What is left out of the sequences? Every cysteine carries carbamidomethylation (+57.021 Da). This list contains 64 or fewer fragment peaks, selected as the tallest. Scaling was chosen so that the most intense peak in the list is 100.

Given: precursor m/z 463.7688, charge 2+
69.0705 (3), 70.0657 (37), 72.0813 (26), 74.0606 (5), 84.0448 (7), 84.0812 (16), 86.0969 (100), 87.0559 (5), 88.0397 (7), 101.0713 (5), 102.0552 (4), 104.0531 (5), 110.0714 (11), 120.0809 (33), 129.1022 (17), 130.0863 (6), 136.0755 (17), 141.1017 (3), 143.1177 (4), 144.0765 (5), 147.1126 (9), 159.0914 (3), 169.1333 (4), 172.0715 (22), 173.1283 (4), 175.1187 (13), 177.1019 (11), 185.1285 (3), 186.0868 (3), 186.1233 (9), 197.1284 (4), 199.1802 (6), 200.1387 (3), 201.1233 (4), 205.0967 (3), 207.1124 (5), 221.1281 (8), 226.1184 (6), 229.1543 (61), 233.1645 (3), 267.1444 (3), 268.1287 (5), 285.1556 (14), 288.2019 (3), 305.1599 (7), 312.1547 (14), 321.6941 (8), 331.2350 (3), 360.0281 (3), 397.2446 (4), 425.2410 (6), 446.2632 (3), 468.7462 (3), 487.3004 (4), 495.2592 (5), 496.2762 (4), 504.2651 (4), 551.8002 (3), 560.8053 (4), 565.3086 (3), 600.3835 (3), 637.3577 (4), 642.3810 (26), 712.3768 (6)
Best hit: NGLPVDIAK [high, 99%]
Modified residues: none
Error: -0.3 ppm
Explained intensity: 55%
Bonds covered: 5 of 8
Source protein: Coiled-coil and C2 domain-containing protein 1A (Cc2d1a, Q8K1A6)
Observed mass: 925.523 Da
Explained peaks: [(147.1126, "y1"), (331.2350, "y3"), (446.2632, "y4"), (642.3810, "y6"), (321.6941, "y6^2"), (172.0715, "b2"), (285.1556, "b3"), (129.1022, "y1-H2O"), (130.0863, "y1-NH3"), (200.1387, "y2-H2O"), (201.1233, "y2-NH3"), (267.1444, "b3-H2O"), (268.1287, "b3-NH3"), (87.0559, "a1"), (144.0765, "a2"), (169.1333, "internal-PV-CO"), (185.1285, "internal-IA"), (197.1284, "internal-PV"), (312.1547, "internal-PVD"), (425.2410, "internal-LPVD"), (496.2762, "internal-PVDIA"), (70.0657, "imm P"), (72.0813, "imm V"), (84.0812, "imm K-NH3"), (86.0969, "imm L/I"), (88.0397, "imm D")]

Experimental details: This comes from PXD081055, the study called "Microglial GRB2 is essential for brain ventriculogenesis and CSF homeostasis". The specimen is from Mus musculus. Protease for the digest: trypsin. Fragmentation was carried out by HCD, with Q Exactive Plus as the instrument.